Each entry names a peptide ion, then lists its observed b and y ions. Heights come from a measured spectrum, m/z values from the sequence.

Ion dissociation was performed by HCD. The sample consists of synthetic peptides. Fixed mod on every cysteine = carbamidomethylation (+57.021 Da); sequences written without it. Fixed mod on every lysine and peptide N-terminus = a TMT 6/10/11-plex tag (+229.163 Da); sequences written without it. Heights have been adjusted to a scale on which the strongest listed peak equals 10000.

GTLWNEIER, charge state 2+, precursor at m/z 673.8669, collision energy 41
m/z 175.119 (I=10000) y1+
m/z 287.192 (I=1300) b1+
m/z 304.162 (I=600) y2+
m/z 388.239 (I=3101) b2+
m/z 417.246 (I=2100) y3+
m/z 501.323 (I=6201) b3+
m/z 546.288 (I=600) y4+
m/z 660.331 (I=500) y5+
m/z 687.403 (I=3301) b4+
m/z 801.446 (I=4199) b5+
m/z 846.410 (I=1300) y6+
m/z 930.488 (I=3201) b6+
m/z 959.495 (I=700) y7+
m/z 1043.572 (I=300) b7+
m/z 1060.542 (I=300) y8+

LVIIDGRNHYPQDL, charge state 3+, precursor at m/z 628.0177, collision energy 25
m/z 132.102 (I=100) y1+
m/z 247.129 (I=400) y2+
m/z 343.254 (I=100) b1+
m/z 375.187 (I=200) y3+
m/z 442.323 (I=200) b2+
m/z 472.240 (I=5200) y4+
m/z 550.268 (I=3601) y9++
m/z 555.407 (I=300) b3+
m/z 555.845 (I=300) b8++
m/z 624.375 (I=4700) b9++
m/z 635.304 (I=1200) y5+
m/z 668.491 (I=100) b4+
m/z 705.906 (I=10000) b10++
m/z 783.518 (I=2000) b5+
m/z 818.462 (I=600) b12++
m/z 875.976 (I=100) b13++

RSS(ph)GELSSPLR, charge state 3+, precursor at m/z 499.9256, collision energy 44
m/z 175.119 (I=10000) y1+
m/z 193.132 (I=800) y3++
m/z 193.639 (I=2100) b1++
m/z 237.155 (I=500) b2++
m/z 288.203 (I=400) y2+
m/z 385.256 (I=2700) y3+
m/z 386.271 (I=800) b1+
m/z 413.687 (I=1700) b5++
m/z 470.229 (I=500) b6++
m/z 472.288 (I=1899) y4+
m/z 559.320 (I=5200) y5+
m/z 672.404 (I=1801) y6+
m/z 858.468 (I=700) y8+

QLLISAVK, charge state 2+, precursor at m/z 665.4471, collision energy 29
m/z 358.229 (I=6899) b1+
m/z 376.276 (I=5498) y1+
m/z 471.313 (I=5698) b2+
m/z 475.344 (I=2800) y2+
m/z 546.381 (I=2600) y3+
m/z 584.397 (I=8701) b3+
m/z 633.413 (I=10000) y4+
m/z 697.481 (I=7998) b4+
m/z 746.497 (I=7700) y5+
m/z 784.513 (I=2500) b5+
m/z 855.550 (I=2100) b6+
m/z 859.581 (I=5400) y6+
m/z 954.619 (I=2900) b7+
m/z 972.665 (I=5498) y7+